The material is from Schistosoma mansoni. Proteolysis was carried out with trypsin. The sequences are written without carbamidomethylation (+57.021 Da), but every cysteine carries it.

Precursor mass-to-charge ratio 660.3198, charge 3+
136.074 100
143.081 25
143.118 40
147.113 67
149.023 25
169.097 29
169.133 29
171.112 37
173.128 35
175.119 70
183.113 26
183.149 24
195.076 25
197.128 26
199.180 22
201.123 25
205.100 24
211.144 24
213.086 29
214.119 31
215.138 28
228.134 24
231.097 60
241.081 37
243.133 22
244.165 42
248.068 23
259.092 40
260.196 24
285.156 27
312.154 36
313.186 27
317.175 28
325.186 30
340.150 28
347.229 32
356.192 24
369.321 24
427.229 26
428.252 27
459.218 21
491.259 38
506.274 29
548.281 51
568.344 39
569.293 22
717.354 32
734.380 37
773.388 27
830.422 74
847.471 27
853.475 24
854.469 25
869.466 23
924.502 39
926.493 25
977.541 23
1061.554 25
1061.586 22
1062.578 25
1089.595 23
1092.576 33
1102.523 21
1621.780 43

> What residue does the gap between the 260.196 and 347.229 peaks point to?
The residue mass of serine (S) is 87.032, which matches the gap of 87.033.

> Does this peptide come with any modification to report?
No, nothing to report.

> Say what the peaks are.
y1: 147.113
y2: 260.196
y3: 347.229
y8: 924.502
y9: 1061.554
y14: 1621.780
b2: 259.092
b2-H2O: 241.081
b3-H2O: 340.150
a2: 231.097
immonium Y: 136.074

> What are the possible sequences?
EEVASCIEHAYETLSLK
Probability: 99%

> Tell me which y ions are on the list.
y1, y2, y3, y8, y9 and y14.

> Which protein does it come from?
26S proteasome non-ATPase regulatory subunit 8 (G4M1T7), residues 186 to 202.